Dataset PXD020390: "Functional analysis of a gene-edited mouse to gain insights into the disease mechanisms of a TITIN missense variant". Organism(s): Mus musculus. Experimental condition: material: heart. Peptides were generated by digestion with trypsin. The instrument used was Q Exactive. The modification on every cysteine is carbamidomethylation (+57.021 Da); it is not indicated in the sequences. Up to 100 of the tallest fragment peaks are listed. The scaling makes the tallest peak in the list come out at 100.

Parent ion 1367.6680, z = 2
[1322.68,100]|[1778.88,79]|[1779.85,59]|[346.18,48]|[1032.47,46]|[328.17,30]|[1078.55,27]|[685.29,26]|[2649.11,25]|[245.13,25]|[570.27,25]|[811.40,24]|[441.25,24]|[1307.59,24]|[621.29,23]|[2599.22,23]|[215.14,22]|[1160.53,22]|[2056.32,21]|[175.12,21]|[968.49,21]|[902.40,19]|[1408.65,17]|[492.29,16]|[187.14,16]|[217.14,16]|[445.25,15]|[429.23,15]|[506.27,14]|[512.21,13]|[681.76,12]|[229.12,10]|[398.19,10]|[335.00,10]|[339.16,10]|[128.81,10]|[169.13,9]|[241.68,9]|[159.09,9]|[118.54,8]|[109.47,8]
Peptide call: IMTLVDPNGQGTVTFQSFIDFM[Oxidation]TR (confidence 0.90)
Mods: oxidation on M22 | Precursor error: +2.6 ppm | Cleavages seen: 9 of 23 | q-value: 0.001 | Source protein: Alpha-actinin-2 (Actn2, Q9JI91) | Location: 797-820
Assignments: 346.18 (b3); 1032.47 (y8); 328.17 (b3-H2O); 685.29 (y5); 245.13 (b2); 570.27 (y4); 441.25 (b4-H2O); 1307.59 (y10); 621.29 (y5-CH4SO); 1160.53 (y9); 175.12 (y1); 1408.65 (y11); 217.14 (a2); 445.25 (internal MTLV); 429.23 (internal TLVD); 506.27 (y4-CH4SO)